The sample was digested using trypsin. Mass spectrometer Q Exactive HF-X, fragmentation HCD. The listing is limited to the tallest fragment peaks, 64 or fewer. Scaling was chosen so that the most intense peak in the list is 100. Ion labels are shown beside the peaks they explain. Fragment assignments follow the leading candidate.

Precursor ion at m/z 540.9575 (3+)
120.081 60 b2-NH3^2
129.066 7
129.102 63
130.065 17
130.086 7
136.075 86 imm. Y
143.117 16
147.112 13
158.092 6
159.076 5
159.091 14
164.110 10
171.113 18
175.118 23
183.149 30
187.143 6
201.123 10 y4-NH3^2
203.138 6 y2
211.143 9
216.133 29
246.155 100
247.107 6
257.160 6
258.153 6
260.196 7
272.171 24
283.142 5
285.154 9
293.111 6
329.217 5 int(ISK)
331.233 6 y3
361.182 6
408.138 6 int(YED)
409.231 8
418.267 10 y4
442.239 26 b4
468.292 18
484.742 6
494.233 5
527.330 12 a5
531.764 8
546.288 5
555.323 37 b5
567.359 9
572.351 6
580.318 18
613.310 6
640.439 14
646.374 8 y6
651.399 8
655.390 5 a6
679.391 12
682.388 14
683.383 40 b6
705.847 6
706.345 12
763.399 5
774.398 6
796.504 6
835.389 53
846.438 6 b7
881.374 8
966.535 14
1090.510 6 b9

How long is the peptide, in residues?
Length: 14 residues.

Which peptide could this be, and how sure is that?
{"RVEGIQYEDISKLA": "secure, 99%"}